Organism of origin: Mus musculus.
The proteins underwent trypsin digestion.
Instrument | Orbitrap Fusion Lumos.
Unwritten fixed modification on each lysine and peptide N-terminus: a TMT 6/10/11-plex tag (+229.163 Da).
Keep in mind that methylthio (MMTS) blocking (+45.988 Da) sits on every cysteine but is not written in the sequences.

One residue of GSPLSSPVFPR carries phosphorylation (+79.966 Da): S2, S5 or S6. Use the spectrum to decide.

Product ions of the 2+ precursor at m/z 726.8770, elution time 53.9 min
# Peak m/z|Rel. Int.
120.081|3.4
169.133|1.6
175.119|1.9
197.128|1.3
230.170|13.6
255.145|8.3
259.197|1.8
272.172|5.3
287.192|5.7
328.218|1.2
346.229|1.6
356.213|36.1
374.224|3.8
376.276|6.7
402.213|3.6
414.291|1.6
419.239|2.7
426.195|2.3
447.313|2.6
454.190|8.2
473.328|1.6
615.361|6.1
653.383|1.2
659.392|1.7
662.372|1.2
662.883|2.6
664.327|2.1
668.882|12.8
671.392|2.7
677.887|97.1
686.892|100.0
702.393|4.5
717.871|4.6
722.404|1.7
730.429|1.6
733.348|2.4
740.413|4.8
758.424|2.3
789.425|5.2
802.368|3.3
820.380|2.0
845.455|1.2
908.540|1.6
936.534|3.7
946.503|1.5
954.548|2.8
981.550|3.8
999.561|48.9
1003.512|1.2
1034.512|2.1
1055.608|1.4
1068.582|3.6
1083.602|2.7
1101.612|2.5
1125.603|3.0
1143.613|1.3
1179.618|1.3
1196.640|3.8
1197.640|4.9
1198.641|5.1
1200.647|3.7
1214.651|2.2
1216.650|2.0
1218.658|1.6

Result: site S2, GS(+79.97)PLSSPVFPR. b2 at 454.190, y7 at 789.425 and y9 at 999.561 will fit S2 but will not fit S5. It is S2, and not S6, that fits b2 at 454.190, y7 at 789.425 and y9 at 999.561.

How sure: very strong
Identified fragments:
120.081 imm F
169.133 internal PV-CO
175.119 y1
197.128 internal PV
230.170 intact tag
255.145 y2-NH3
259.197 a1
272.172 y2
287.192 b1
356.213 b2-H3PO4
402.213 y3-NH3
419.239 y3
426.195 a2
454.190 b2
615.361 y5
653.383 b5-H3PO4
664.327 b4
677.887 p-H3PO4^2
702.393 y6
717.871 p-H2O^2
733.348 b5-H2O
740.413 b6-H3PO4
789.425 y7
820.380 b6-H2O
936.534 b8-H3PO4
981.550 y9-H2O
999.561 y9
1034.512 b8
1068.582 y10-H3PO4
1083.602 b9-H3PO4